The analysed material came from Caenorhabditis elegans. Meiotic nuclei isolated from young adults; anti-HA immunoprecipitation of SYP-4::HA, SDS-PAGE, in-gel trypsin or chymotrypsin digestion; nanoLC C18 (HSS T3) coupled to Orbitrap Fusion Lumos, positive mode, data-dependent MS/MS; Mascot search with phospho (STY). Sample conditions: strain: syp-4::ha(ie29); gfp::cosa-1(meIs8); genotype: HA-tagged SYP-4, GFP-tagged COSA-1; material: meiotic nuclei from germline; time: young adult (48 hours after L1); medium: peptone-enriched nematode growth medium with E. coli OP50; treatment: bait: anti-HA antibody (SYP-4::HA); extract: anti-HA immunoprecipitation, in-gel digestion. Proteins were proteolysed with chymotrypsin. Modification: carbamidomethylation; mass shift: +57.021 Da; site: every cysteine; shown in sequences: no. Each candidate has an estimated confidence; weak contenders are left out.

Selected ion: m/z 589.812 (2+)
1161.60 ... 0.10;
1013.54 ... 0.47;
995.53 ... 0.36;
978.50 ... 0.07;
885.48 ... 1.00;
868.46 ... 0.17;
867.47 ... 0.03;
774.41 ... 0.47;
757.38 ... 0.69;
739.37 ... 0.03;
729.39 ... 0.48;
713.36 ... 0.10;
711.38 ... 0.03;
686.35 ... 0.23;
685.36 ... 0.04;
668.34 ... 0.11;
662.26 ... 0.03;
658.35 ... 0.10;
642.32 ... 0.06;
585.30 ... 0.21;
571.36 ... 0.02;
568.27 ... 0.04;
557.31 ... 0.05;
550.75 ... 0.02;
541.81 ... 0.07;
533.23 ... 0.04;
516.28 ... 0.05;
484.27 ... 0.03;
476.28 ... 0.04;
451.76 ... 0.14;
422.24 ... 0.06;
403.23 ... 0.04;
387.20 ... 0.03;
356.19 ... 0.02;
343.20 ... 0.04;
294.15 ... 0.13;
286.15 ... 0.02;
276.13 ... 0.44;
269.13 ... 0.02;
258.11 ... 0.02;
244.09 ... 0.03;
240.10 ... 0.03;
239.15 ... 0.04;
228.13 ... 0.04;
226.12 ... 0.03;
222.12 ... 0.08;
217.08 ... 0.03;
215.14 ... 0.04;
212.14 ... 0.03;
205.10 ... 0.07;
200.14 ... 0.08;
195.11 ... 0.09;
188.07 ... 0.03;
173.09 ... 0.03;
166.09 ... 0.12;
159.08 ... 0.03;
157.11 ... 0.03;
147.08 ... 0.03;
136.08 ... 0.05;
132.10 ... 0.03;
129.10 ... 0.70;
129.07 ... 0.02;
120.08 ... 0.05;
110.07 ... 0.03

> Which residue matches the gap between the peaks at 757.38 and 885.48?
That is a gap of 128.10, so it matches lysine (K) (residue mass 128.09).

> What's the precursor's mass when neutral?
From (m/z − 1.00728) × 2 we get 1177.609 Da.

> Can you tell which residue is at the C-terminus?
Phenylalanine, symbol F.

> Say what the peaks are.
166.09 -> y1 +F | 294.15 -> y2 +Q | 422.24 -> y3 +K | 286.15 -> b2 +RE | 585.30 -> b5 +LGE | 686.35 -> b6 +T | 757.38 -> b7 +A | 885.48 -> b8 +K | 1013.54 -> b9 +Q | 276.13 -> y2-18 | 269.13 -> b2-17 | 568.27 -> b5-17 | 668.34 -> b6-18 | 739.37 -> b7-18 | 867.47 -> b8-18 | 868.46 -> b8-17 | 995.53 -> b9-18 | 557.31 -> a5 | 658.35 -> a6 | 729.39 -> a7 | 173.09 -> internal-TA | 200.14 -> internal-AK | 120.08 -> imm. F

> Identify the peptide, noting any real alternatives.
RELGETAKQF [high, 99%]

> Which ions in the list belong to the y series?
y1, y2 and y3.

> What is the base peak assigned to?
m/z 885.48 corresponds to b8, i.e. the first 8 residues (RELGETAK), charge 1+.

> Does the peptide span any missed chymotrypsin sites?
It contains 1, located after L3.